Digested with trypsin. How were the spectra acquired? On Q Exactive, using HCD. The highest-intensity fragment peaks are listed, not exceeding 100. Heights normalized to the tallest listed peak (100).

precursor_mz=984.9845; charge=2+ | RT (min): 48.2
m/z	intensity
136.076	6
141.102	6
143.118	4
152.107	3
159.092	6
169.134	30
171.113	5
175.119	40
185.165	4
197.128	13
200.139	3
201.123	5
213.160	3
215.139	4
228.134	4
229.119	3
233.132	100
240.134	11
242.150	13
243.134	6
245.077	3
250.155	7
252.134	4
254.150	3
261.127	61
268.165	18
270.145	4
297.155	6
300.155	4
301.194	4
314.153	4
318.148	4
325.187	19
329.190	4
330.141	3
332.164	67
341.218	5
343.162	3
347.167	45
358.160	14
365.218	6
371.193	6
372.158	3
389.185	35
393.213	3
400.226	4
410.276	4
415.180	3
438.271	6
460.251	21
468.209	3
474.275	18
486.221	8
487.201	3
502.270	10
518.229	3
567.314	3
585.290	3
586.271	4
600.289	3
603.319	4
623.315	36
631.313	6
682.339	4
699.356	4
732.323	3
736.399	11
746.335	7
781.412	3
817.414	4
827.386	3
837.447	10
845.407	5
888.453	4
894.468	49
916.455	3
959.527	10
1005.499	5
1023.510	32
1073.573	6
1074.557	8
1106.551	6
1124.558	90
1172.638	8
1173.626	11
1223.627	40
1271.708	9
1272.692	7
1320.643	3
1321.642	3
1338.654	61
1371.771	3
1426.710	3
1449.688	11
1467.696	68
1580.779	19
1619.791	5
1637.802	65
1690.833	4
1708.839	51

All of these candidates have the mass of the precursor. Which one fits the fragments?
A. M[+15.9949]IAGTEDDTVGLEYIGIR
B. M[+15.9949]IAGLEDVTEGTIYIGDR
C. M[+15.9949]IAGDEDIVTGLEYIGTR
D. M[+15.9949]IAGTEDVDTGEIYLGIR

Answer: B

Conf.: near certain
Fragment ions: imm Y 136.08, internal-GL-CO 143.12, internal-GL 171.11, y1 175.12, b2-CH4SO 197.13, internal-VT 201.12, internal-TI 215.14, a2 233.13, internal-IAG 242.15, internal-LE 243.13, internal-ED 245.08, b2 261.13, b3-CH4SO 268.17, internal-GLE 300.16, b3-H2O 314.15, b4-CH4SO 325.19, y3-NH3 330.14, b3 332.16, y3 347.17, internal-LED 358.16, internal-AGLE 371.19, b4 389.19, internal-GLED 415.18, b5-CH4SO 438.27, y4 460.25, a5 474.28, b5 502.27, b6-CH4SO 567.31, a6 603.32, y5 623.32, b6 631.31, b7-CH4SO 682.34, y6 736.40, b7 746.34, b8-CH4SO 781.41, a8 817.41, y7 837.45, b8 845.41, y8 894.47, y9-H2O 1005.50, y9 1023.51, y10-H2O 1106.55, y10 1124.56, y11 1223.63, y12-H2O 1320.64, y12-H2O 13C 1321.64, y12 1338.65, y13-H2O 1449.69, y13 1467.70, y14 1580.78, y15-H2O 1619.79, y15 1637.80, y16-H2O 1690.83, y16 1708.84